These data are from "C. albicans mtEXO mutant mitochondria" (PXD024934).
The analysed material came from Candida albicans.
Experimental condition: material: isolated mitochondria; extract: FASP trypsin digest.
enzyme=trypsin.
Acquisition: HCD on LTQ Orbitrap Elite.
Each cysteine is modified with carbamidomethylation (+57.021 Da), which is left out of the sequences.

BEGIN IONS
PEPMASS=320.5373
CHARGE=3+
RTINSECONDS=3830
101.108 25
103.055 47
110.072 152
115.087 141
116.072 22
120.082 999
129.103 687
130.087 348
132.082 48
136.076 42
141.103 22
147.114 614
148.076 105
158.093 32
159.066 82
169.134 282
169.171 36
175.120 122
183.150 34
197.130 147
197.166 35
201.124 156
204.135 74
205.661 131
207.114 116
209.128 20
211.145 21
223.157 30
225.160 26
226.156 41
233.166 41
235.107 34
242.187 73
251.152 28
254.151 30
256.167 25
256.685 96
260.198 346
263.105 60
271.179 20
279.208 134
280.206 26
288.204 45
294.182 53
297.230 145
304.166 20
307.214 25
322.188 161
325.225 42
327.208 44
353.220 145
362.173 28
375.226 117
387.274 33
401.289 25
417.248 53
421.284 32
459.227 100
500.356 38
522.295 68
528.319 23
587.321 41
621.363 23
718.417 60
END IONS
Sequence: LKPVFDIK (99%)
Formula: C47H78N10O11; Theoretical neutral mass: 958.5852 Da; Precursor mass error: +5.1 ppm; Bonds covered: 6 of 7; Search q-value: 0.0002; Taxon: Candida albicans; Precursor neutral mass: 958.590 Da; Residues whose order the peaks leave open: L1-K2
Peak annotations: [(147.11, "y1"), (260.20, "y2"), (375.23, "y3"), (522.30, "y4"), (621.36, "y5"), (718.42, "y6"), (242.19, "b2"), (129.10, "y1-H2O"), (130.09, "y1-NH3"), (225.16, "b2-NH3"), (421.28, "b4-NH3"), (211.15, "b4-NH3^2+"), (325.23, "internal-KPV"), (362.17, "internal-VFD"), (459.23, "internal-PVFD"), (101.11, "imm. K"), (120.08, "imm. F")]